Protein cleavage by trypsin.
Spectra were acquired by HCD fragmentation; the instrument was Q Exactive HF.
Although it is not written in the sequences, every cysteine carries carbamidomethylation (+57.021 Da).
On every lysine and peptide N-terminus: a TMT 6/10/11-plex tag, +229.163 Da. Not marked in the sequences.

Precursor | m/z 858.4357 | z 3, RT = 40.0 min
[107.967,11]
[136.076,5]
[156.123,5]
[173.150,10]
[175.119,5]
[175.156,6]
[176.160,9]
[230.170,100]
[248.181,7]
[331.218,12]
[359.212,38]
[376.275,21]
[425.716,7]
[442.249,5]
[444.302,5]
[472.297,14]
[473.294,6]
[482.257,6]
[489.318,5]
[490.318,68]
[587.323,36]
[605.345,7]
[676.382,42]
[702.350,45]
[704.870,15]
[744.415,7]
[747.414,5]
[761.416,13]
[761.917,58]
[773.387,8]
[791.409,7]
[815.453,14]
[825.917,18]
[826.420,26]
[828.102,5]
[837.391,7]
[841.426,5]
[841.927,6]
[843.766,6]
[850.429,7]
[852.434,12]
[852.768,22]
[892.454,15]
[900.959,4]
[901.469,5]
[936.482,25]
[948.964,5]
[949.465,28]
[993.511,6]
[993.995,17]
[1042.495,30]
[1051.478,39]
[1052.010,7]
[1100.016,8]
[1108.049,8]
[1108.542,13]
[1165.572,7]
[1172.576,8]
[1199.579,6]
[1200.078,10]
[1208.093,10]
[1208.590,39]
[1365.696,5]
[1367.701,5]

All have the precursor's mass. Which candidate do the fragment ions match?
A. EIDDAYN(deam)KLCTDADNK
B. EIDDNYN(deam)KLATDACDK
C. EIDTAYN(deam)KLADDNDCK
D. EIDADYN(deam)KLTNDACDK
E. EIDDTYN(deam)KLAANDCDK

It's A: EIDDAYN(deam)KLCTDADNK.

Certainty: very strong, 99%
Labelled peaks: [(376.275, "y1+"), (490.318, "y2+"), (605.345, "y3+"), (676.382, "y4+"), (791.409, "y5+"), (892.454, "y6+"), (1165.572, "y8+"), (761.917, "y9++"), (900.959, "y11++"), (936.482, "y12++"), (993.995, "y13++"), (1108.049, "y15++"), (359.212, "b1+"), (472.297, "b2+"), (587.323, "b3+"), (702.350, "b4+"), (773.387, "b5+"), (1051.478, "b7+"), (704.870, "b8++"), (761.416, "b9++"), (841.426, "b10++"), (949.465, "b12++"), (1042.495, "b14++"), (473.294, "y2-NH3+"), (331.218, "a1+"), (444.302, "a2+"), (852.434, "prec-H2O+++"), (852.768, "prec-NH3+++"), (136.076, "immonium Y"), (230.170, "intact tag"), (841.927, "b10++ isotope"), (901.469, "y11++ isotope"), (1108.542, "y15++ isotope")]